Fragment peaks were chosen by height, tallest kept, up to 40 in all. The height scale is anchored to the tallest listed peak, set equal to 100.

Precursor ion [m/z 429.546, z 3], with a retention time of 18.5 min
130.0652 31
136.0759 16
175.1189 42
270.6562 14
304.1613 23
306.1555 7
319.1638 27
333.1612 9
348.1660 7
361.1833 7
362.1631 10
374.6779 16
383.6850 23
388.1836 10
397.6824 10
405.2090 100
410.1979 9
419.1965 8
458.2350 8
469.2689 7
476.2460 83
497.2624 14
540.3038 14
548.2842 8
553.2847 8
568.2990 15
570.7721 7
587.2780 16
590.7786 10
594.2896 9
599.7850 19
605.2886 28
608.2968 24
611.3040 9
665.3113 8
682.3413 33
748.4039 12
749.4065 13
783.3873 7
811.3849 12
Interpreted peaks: y1 175.1189, y2 304.1613, b6-NH3++ 333.1612, y3-NH3 388.1836, b7-NH3++ 397.6824, y3 405.2090, y4-H2O 458.2350, y4 476.2460, int(PRGW) 497.2624, a5 540.3038, b5 568.2990, y5-H2O 587.2780, y10-NH3++ 599.7850, y5 605.2886, y10++ 608.2968, int(PRGWN) 611.3040, b6-NH3 665.3113, b6 682.3413, a7 783.3873, b7 811.3849
First choice: APRGWNEATER
How sure: near certain, 99%
Alternatives: none
Mods: none
Molecular formula: C54H83N19O18
Calculated mass: 1285.6163 Da
Bonds covered: 7 of 10
Measured neutral mass: 1285.616 Da

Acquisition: Experimental condition: run type: standard. Frag. method: HCD. Material: synthetic peptides.